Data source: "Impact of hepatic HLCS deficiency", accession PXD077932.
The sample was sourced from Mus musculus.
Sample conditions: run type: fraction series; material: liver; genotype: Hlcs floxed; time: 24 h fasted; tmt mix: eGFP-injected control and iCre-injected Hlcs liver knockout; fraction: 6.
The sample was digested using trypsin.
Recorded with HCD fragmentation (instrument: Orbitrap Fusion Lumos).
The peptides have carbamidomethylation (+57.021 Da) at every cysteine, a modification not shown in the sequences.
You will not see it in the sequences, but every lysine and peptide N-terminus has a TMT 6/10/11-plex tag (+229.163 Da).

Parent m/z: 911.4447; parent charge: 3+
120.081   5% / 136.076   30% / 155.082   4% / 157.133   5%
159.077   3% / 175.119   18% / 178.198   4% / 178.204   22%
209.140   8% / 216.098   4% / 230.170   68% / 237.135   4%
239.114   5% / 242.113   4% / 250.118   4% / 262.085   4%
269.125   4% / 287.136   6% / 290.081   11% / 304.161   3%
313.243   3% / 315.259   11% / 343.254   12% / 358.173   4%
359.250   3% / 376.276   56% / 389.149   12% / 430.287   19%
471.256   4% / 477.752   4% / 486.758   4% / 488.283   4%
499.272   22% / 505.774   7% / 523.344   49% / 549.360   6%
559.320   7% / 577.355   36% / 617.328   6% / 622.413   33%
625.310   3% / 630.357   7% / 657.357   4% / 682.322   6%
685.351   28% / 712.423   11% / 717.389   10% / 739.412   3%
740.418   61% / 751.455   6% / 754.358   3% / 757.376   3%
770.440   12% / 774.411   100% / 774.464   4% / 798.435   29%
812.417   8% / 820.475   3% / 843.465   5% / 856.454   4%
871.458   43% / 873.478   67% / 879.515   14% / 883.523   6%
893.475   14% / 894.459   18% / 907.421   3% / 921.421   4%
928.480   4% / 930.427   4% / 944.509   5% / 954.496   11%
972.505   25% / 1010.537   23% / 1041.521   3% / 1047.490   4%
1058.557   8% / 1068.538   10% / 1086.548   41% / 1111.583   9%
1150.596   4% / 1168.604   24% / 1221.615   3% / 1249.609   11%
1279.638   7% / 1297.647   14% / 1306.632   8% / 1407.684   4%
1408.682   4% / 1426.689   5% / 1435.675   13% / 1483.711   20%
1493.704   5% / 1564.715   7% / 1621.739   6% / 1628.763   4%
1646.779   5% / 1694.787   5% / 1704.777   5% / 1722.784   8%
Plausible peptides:
#1 ISFYMTNYGEEGTHVGSAAALER, probability 99%
Mods: only the fixed ones | Calculated mass: 2731.3115 Da | Error: +0.3 ppm | Intensity explained: 66% | Backbone bonds with an ion: 21 of 22 | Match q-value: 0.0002 | Source protein: 2-oxoisovalerate dehydrogenase subunit alpha, mitochondrial (Bckdha, P50136) | Measured neutral mass: 2731.312 Da | Order not shown by the fragments: A20-L21
Assigned peaks: 120.081 [imm. F], 136.076 [imm. Y], 159.077 [internal-GT], 175.119 [y1], 209.140 [internal-HV-CO], 216.098 [internal-TN], 230.170 [intact tag], 237.135 [internal-HV], 239.114 [internal-TH], 287.136 [y2-NH3], 304.161 [y2], 315.259 [a1], 343.254 [b1], 430.287 [b2], 471.256 [y4-NH3], 488.283 [y4], 505.774 [y10++], 549.360 [a3], 559.320 [y5], 577.355 [b3], 630.357 [y6], 712.423 [a4], 717.389 [y7], 740.418 [b4], 757.376 [y8-NH3], 774.411 [y8], 843.465 [a5], 856.454 [y9-NH3], 871.458 [b5], 873.478 [y9], 921.421 [b14-H2O++], 930.427 [b14++], 944.509 [a6], 954.496 [b6-H2O], 972.505 [b6], 1010.537 [y10], 1058.557 [a7], 1068.538 [b7-H2O], 1086.548 [b7], 1111.583 [y11], 1150.596 [y12-H2O], 1168.604 [y12], 1221.615 [a8], 1249.609 [b8], 1279.638 [y13-H2O], 1297.647 [y13], 1306.632 [b9], 1407.684 [a10], 1408.682 [y14-H2O], 1426.689 [y14], 1435.675 [b10], 1483.711 [y15], 1564.715 [b11], 1621.739 [b12], 1628.763 [y16-H2O], 1646.779 [y16], 1694.787 [a13], 1704.777 [b13-H2O], 1722.784 [b13]